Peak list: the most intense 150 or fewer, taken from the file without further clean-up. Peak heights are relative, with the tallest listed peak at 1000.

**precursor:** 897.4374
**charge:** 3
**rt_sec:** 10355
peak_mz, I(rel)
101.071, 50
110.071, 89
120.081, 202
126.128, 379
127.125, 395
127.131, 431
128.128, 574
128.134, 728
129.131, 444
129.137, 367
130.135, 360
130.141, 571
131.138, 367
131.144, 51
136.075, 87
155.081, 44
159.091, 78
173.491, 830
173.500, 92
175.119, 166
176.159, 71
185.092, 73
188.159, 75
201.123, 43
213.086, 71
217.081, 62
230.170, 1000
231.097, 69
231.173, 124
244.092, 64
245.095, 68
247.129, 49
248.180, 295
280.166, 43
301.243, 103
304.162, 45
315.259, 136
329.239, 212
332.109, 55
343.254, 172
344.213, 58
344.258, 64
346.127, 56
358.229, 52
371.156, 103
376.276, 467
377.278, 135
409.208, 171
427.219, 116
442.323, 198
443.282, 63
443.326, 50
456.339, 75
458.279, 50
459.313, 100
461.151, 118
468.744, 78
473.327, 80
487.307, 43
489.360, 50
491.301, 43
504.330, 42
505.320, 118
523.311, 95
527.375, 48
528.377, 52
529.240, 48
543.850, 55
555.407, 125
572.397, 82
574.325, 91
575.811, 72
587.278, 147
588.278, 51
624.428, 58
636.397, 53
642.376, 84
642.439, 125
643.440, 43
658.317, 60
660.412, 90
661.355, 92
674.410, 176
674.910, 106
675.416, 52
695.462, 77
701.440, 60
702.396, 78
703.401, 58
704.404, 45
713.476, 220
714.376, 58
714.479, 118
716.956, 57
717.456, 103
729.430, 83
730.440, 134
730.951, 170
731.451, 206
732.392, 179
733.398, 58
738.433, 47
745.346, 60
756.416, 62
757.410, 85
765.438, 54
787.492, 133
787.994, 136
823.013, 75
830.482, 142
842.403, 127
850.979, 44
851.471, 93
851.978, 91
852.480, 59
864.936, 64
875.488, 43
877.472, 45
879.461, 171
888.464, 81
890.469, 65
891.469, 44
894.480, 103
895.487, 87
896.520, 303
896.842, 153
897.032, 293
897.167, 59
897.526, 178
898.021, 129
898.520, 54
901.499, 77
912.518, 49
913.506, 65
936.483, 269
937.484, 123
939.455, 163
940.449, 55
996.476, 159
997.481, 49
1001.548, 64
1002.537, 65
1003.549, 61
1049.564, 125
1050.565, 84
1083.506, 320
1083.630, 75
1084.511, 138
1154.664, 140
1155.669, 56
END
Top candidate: [+229.1629]-NVMSAFGLTDDQVSGPPSAPAEDR
Posterior probability: 0.99
Modifications: a TMT 6/10/11-plex tag on the N-terminus
Elemental formula: C111[13C]4H181N30[15N]O41S
Theoretical neutral mass: 2689.2856 Da
Explained intensity: 45%
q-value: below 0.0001
Fragment annotation: 101.071 [immonium Q], 120.081 [immonium F], 126.128 [reporter], 127.125 [reporter], 127.131 [reporter], 128.128 [reporter], 128.134 [reporter], 129.131 [reporter], 129.137 [reporter], 130.135 [reporter], 130.141 [reporter], 131.138 [reporter], 131.144 [reporter], 175.119 [y1+], 230.170 [intact tag], 231.173 [intact tag iso1], 332.109 [int. TDD], 344.213 [b1+], 443.282 [b2+], 574.325 [b3+], 587.278 [y5+], 588.278 [y5+ iso1], 658.317 [y6+], 661.355 [b4+], 714.376 [b5-H2O+], 732.392 [b5+], 733.398 [b5+ iso1], 745.346 [y7+], 842.403 [y8+], 851.471 [a6+], 852.480 [a6+ iso1], 879.461 [b6+], 936.483 [b7+], 937.484 [b7+ iso1], 939.455 [y9+], 996.476 [y10+], 997.481 [y10+ iso1], 1049.564 [b8+], 1050.565 [b8+ iso1], 1083.506 [y11+], 1084.511 [y11+ iso1]

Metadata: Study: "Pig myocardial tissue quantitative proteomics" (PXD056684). The sample was prepared from Sus scrofa domesticus. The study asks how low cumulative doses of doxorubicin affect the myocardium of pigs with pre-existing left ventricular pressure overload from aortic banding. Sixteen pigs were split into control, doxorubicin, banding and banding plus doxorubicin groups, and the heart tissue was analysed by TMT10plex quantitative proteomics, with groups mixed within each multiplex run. Digestion: trypsin. Acquisition: HCD on Orbitrap Fusion.